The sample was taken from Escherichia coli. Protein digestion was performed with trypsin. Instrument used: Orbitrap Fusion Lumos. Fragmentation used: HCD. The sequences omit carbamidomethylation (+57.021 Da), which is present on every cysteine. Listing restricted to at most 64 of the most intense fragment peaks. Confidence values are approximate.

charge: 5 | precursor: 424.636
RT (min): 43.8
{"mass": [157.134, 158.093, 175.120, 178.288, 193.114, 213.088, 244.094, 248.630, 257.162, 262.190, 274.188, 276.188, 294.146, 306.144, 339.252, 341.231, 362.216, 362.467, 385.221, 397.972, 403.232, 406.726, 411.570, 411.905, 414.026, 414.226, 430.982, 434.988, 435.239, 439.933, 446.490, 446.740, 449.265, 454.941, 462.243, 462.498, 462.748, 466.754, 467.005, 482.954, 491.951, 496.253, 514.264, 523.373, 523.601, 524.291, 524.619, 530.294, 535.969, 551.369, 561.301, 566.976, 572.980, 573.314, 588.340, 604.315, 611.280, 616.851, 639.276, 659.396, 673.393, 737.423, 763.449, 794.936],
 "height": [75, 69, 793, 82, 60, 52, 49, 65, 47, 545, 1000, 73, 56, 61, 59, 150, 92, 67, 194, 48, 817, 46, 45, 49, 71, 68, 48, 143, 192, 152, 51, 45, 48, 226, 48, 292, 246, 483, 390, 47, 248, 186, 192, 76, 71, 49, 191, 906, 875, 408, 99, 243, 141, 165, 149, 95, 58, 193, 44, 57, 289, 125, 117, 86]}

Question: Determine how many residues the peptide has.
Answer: 18 amino acid residues.

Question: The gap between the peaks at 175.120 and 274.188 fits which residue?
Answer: The residue matching the gap of 99.068 is valine (V), residue mass 99.068.

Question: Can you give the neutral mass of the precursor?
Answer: (m/z − 1.00728) × 5 = 2118.144 Da.

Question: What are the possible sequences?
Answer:
1. ALRPLPDKFHGLQDQEVR (99%)

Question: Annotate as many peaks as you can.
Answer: y2+ at 274.188, b14+++ at 530.294, y3+ at 403.232, y1+ at 175.120, b5+ at 551.369, b12++ at 673.393, b13+++ at 491.951, y3-H2O+ at 385.221, b11++ at 616.851, y4-NH3+ at 514.264, b15+++ 13C at 573.314, b3+ at 341.231, b10++ at 588.340, b15+++ at 572.980, b13++ at 737.423, b7+ at 763.449, y14+++ at 561.301, b14++ at 794.936, a5+ at 523.373, a2+ at 157.134, b5++ at 276.188, y13+++ at 523.601, y1-NH3+ at 158.093, y3-H2O++ at 193.114, int. PD at 213.088, int. QD at 244.094, b11+++ 13C at 411.905, b12+++ at 449.265, y2-NH3+ at 257.162, b11+++ at 411.570

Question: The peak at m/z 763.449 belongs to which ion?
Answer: m/z 763.449 corresponds to b7+, i.e. the first 7 residues (ALRPLPD), charge 1+.